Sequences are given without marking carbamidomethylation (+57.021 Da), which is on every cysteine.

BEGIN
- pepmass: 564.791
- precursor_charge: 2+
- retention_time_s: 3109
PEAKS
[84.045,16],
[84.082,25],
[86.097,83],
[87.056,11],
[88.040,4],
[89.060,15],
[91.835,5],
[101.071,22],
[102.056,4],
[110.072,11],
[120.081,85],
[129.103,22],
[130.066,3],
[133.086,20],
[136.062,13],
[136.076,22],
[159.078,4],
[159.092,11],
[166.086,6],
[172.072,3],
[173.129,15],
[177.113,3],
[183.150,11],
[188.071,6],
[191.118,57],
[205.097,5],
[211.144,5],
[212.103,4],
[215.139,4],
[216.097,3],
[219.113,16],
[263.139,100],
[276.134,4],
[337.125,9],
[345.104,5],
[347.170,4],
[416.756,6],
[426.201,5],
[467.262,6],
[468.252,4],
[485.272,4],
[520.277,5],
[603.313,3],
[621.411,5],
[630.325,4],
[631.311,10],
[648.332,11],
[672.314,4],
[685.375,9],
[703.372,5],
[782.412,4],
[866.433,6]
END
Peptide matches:
1. AFQDKLYPF, 98%
PTMs: none | Molecular formula: C56H77N11O14 | Bonds covered: 5 of 8 | Protein match: Maltose/maltodextrin-binding periplasmic protein (malE, P0AEX9) | Taxon: Escherichia coli | Peptide ends: one end was not made by the enzyme
Peak labels: imm(Q-NH3) 84.045 | imm(K-NH3) 84.082 | imm(L/I) 86.097 | imm(D) 88.040 | imm(Q) 101.071 | imm(F) 120.081 | imm(Y) 136.076 | y1 166.086 | a2 191.118 | b2 219.113 | y2 263.139 | FQ internal 276.134 | b3 347.170 | y3 426.201 | QDKL internal 485.272 | DKLY internal 520.277 | b6-H2O 685.375 | b6 703.372 | y6 782.412 | b7 866.433

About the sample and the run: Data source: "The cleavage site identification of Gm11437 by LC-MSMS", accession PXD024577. Organism of origin: Mus musculus. The study aims to find the cleavage site that produces Famsin, the N-terminal cleavage product of the single-transmembrane protein Gm11437. The N-terminal product was purified from the culture medium of Sf9 insect cells infected with Gm11437-FLAG-His. The protein gel band was digested with different protease combinations and analysed by LC-MS/MS to map its sequence. Sample conditions: strain: Sf9 cells; material: purified protein from culture medium (gel band); genotype: expression of mouse Gm11437-FLAG-His; extract: in-gel digestion. Digestion of the proteins employed chymotrypsin. Analysis was carried out on Q Exactive.